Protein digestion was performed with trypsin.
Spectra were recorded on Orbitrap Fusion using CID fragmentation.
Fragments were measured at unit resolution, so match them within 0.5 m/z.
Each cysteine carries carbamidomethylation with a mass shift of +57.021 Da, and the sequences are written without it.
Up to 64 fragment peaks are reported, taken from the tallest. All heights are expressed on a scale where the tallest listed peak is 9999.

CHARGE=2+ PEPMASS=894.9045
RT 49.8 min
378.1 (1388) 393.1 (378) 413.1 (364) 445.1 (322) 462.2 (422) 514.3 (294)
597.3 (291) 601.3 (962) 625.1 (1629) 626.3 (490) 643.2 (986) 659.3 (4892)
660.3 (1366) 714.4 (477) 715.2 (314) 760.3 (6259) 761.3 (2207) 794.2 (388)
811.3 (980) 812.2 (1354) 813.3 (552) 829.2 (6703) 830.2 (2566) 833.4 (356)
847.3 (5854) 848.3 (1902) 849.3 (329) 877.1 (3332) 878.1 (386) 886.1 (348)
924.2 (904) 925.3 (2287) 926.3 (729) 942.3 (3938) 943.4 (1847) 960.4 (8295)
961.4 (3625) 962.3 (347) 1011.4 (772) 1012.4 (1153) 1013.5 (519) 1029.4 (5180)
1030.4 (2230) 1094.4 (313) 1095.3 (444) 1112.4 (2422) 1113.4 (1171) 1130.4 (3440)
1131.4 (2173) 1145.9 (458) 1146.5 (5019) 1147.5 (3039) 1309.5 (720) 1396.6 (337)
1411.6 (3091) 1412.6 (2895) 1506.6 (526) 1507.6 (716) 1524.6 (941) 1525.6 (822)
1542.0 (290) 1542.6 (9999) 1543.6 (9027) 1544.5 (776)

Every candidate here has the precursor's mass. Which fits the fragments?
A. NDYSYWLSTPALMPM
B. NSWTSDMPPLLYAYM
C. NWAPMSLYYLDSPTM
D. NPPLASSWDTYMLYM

Answer: A
Ion matches (b and y): 16 for A, 1 for B, 0 for C and 0 for D.

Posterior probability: 0.99
Labelled peaks: {"y3": 378.1, "b3": 393.1, "b4-H2O": 462.2, "b5-H2O": 625.1, "b5": 643.2, "y6": 659.3, "y6 13C": 660.3, "y7": 760.3, "y7 13C": 761.3, "b6-H2O": 811.3, "b6-NH3": 812.2, "b6-NH3 13C": 813.3, "b6": 829.2, "b6 13C": 830.2, "y8": 847.3, "y8 13C": 848.3, "parent-H2O 2+": 886.1, "b7-H2O": 924.2, "b7-NH3": 925.3, "b7-NH3 13C": 926.3, "b7": 942.3, "b7 13C": 943.4, "y9": 960.4, "y9 13C": 961.4, "b8-H2O": 1011.4, "b8-NH3": 1012.4, "b8-NH3 13C": 1013.5, "b8": 1029.4, "b8 13C": 1030.4, "b9-H2O": 1112.4, "b9": 1130.4, "b9 13C": 1131.4, "y10": 1146.5, "y10 13C": 1147.5, "y11": 1309.5, "y12": 1396.6, "b12": 1411.6, "b12 13C": 1412.6, "b13-H2O": 1524.6, "b13": 1542.6, "b13 13C": 1543.6}